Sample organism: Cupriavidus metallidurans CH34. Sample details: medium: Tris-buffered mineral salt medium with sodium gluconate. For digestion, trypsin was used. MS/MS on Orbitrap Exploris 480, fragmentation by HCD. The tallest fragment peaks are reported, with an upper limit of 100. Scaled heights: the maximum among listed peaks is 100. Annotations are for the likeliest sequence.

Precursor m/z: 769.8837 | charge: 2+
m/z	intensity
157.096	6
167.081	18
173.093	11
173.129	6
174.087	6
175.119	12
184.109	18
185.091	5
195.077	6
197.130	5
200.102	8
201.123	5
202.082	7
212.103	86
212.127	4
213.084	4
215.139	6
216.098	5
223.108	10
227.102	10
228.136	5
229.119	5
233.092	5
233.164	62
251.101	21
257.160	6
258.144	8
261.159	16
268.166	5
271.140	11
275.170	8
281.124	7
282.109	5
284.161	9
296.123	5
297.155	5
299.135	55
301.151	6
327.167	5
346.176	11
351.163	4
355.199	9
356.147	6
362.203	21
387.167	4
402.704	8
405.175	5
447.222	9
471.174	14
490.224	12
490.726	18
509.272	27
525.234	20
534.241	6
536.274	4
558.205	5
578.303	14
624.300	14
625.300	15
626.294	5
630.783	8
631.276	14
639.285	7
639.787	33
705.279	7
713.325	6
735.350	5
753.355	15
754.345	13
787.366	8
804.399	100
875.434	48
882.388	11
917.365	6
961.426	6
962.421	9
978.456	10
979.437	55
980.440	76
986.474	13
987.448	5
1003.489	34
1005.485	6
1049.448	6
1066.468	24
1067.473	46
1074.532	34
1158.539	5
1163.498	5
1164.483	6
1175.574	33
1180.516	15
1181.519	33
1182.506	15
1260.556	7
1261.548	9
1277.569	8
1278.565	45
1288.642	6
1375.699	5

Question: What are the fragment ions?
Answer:
- y1, 175.119
- y4, 578.303
- y6, 804.399
- y6 2+, 402.704
- y7, 875.434
- y8, 1003.489
- y9, 1074.532
- y10, 1175.574
- y11, 1288.642
- y12, 1375.699
- b2, 251.101
- b5, 536.274
- y6-NH3, 787.366
- y8-NH3, 986.474
- y10-NH3, 1158.539
- b2-H2O, 233.092
- b3-H2O, 346.176
- b4-H2O, 447.222
- a2, 223.108
- internal AQA, 271.140
- internal QAP, 297.155
- internal TAQ, 301.151
- internal EFQ-H2O, 387.167
- internal EFQ, 405.175

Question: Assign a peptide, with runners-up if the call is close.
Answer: YSITAQAPEFQQR - 0.99

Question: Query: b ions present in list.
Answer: b2 and b5.

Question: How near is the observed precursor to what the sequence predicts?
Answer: The theoretical value, m/z 769.8835, yields a relative error of +0.2 ppm.

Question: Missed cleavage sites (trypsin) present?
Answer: No missed cleavages.